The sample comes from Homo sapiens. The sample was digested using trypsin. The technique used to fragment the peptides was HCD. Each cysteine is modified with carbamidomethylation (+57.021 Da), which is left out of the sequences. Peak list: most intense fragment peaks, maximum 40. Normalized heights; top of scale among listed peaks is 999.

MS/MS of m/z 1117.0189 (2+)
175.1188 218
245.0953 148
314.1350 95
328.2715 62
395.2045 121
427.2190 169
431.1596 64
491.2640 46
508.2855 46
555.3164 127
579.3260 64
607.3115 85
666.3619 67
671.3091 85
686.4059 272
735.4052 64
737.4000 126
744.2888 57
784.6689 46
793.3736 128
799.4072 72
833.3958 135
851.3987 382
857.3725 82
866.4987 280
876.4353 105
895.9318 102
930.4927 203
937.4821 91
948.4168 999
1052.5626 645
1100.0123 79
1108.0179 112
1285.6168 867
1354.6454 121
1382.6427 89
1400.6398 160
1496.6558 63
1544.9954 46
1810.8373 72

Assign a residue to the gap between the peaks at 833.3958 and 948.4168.
A difference of 115.0210 is observed; it matches asparagine (N) with deamidation, residue mass 115.0269.

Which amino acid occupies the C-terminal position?
Arginine, written R.

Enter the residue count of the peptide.
21 residues long.

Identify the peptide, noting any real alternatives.
AAGNESFRN(+0.98)GQYAEASALYGR [0.99]

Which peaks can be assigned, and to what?
y1+ 175.12
y3+ 395.20
y4-NH3+ 491.26
y4+ 508.29
y5+ 579.33
y6+ 666.36
y7+ 737.40
b8+ 833.40
y16++ 895.93
y9+ 937.48
b9+ 948.42
precursor-H2O++ 1108.02
y12+ 1285.62
y13-H2O+ 1382.64
y13+ 1400.64
b14+ 1496.66

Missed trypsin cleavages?
1: after R8.

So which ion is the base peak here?
The peak at m/z 948.4168 belongs to b9+, i.e. the first 9 residues (AAGNESFRN), charge 1+.

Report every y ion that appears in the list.
y1, y3, y4, y5, y6, y7, y9, y12, y13 and y16.